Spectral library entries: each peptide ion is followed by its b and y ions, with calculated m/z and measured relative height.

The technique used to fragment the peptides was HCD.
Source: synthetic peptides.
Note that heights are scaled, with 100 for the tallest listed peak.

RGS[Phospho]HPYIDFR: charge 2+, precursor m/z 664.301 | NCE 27
175.119 Th, 6 y1
214.130 Th, 4 b2
322.187 Th, 100 y2
381.128 Th, 3 b3
437.214 Th, 3 y3
518.187 Th, 2 b4
810.414 Th, 11 y6
891.387 Th, 6 b7
947.473 Th, 15 y7
1006.414 Th, 44 b8
1114.472 Th, 3 y8

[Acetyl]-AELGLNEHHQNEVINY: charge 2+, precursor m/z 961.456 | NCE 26
243.098 Th, 7 b2
296.124 Th, 11 y2
356.182 Th, 6 b3
409.208 Th, 7 y3
413.203 Th, 14 b4
508.277 Th, 2 y4
526.287 Th, 3 b5
586.278 Th, 2 b10^2
643.300 Th, 6 b11^2
698.816 Th, 2 y11^2
707.821 Th, 71 b12^2
757.355 Th, 100 b13^2
769.373 Th, 2 b7
783.868 Th, 2 y13^2
813.897 Th, 44 b14^2
840.410 Th, 3 y14^2
870.919 Th, 33 b15^2
904.932 Th, 1 y15^2
906.432 Th, 3 b8
1016.480 Th, 2 y8
1043.490 Th, 4 b9
1153.538 Th, 2 y9
1171.549 Th, 4 b10
1285.592 Th, 3 b11
1396.624 Th, 2 y11
1414.635 Th, 4 b12
1513.703 Th, 7 b13
1566.729 Th, 2 y13
1626.787 Th, 3 b14

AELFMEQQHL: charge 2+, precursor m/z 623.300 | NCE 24
132.102 Th, 5 y1
201.087 Th, 74 b2
269.161 Th, 13 y2
314.171 Th, 58 b3
393.184 Th, 5 y6^2
397.219 Th, 8 y3
461.239 Th, 19 b4
466.718 Th, 7 y7^2
523.260 Th, 37 y8^2
525.278 Th, 15 y4
592.280 Th, 6 b5
654.321 Th, 42 y5
785.361 Th, 100 y6
932.429 Th, 98 y7
1045.514 Th, 51 y8
1114.499 Th, 5 b9

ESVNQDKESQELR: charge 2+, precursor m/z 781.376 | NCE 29
175.119 Th, 34 y1
217.082 Th, 25 b2
288.203 Th, 65 y2
316.150 Th, 8 b3
417.246 Th, 18 y3
430.193 Th, 10 b4
445.241 Th, 6 y7^2
502.754 Th, 7 y8^2
545.304 Th, 15 y4
566.783 Th, 11 y9^2
623.805 Th, 100 y10^2
632.336 Th, 79 y5
673.339 Th, 51 y11^2
716.855 Th, 53 y12^2
761.379 Th, 84 y6
801.374 Th, 3 b7
889.474 Th, 71 y7
930.416 Th, 12 b8
1004.501 Th, 84 y8
1017.448 Th, 2 b9
1132.559 Th, 41 y9
1145.507 Th, 3 b10
1246.602 Th, 52 y10
1274.550 Th, 9 b11
1345.671 Th, 6 y11
1387.634 Th, 4 b12

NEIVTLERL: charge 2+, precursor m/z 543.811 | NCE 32
244.093 Th, 61 b2
288.203 Th, 6 y2
357.177 Th, 30 b3
417.246 Th, 8 y3
456.245 Th, 1 b4
530.330 Th, 12 y4
631.377 Th, 63 y5
730.446 Th, 100 y6
843.530 Th, 55 y7
972.572 Th, 2 y8

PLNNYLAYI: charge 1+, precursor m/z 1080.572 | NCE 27
211.144 Th, 6 b2
325.187 Th, 40 b3
439.230 Th, 54 b4
602.293 Th, 100 b5
715.377 Th, 46 b6
786.414 Th, 57 b7
949.478 Th, 27 b8